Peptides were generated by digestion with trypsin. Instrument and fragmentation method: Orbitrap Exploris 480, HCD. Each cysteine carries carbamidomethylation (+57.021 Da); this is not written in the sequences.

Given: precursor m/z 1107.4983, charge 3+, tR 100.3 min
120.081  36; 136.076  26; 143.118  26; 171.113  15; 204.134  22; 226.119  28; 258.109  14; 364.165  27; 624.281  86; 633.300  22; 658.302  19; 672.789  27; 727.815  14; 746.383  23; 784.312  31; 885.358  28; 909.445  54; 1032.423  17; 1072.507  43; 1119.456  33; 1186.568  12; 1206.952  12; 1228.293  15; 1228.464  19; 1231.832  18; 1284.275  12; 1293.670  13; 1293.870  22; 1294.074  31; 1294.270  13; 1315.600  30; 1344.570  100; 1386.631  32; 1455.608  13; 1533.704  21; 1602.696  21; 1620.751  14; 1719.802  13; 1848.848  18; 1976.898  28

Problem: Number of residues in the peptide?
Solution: 28 residues.

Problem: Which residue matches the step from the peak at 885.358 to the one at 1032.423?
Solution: A gap of 147.065 fits phenylalanine (F), residue mass 147.068.

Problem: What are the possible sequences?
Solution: RVDFDLYYGGEAFSVEQPQSFTCPYCGK - high, 99%

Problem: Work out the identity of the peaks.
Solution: 120.08 = b2-NH3++; 136.08 = Imm-Y; 204.13 = y2; 226.12 = internal QP; 258.11 = internal EQ; 364.17 = y3; 624.28 = y5; 633.30 = b5; 658.30 = b11++; 672.79 = y11++; 727.82 = y12-H2O++; 746.38 = b6; 784.31 = y6; 885.36 = y7; 909.45 = b7; 1032.42 = y8; 1072.51 = b8; 1119.46 = y9; 1315.60 = b11; 1344.57 = y11; 1386.63 = b12; 1455.61 = y12-NH3; 1533.70 = b13; 1719.80 = b15; 1848.85 = b16; 1976.90 = b17

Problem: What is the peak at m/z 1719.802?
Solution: mz=1719.802; ion=b15; description=the first 15 residues (RVDFDLYYGGEAFSV), charge 1+

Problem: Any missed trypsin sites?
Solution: Yes; the enzyme missed 1, after R1.